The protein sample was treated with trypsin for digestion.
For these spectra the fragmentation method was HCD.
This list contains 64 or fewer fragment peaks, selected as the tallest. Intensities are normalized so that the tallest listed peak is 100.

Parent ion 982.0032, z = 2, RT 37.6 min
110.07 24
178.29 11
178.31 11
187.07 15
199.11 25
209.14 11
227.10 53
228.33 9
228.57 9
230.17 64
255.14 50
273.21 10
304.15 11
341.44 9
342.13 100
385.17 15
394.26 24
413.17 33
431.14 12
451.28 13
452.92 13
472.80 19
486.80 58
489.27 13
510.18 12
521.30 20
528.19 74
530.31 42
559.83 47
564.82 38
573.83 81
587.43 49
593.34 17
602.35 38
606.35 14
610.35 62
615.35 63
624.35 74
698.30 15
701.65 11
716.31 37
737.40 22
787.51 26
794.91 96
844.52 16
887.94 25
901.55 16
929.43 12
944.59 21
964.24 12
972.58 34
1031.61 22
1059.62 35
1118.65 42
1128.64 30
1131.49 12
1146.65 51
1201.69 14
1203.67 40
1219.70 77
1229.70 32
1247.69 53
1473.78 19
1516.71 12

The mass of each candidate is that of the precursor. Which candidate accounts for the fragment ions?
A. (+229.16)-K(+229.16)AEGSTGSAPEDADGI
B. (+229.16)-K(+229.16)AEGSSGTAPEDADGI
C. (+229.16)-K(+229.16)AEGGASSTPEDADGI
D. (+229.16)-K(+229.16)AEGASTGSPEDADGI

C, (+229.16)-K(+229.16)AEGGASSTPEDADGI.

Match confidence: confident, 99%
Peak labels:
m/z 304.15: y3
m/z 716.31: y7
m/z 587.43: b1
m/z 787.51: b3
m/z 844.52: b4
m/z 901.55: b5
m/z 972.58: b6
m/z 1059.62: b7
m/z 1146.65: b8
m/z 573.83: b8²⁺
m/z 1247.69: b9
m/z 624.35: b9²⁺
m/z 1473.78: b11
m/z 737.40: b11²⁺
m/z 794.91: b12²⁺
m/z 887.94: b14²⁺
m/z 698.30: y7-H2O
m/z 1128.64: b8-H2O
m/z 564.82: b8-H2O²⁺
m/z 1229.70: b9-H2O
m/z 615.35: b9-H2O²⁺
m/z 944.59: a6
m/z 1118.65: a8
m/z 1219.70: a9
m/z 187.07: int(EG)
m/z 199.11: int(TP)
m/z 227.10: int(PE)
m/z 342.13: int(PED)
m/z 413.17: int(PEDA)
m/z 431.14: int(EDAD)
m/z 528.19: int(PEDAD)
m/z 230.17: tag ion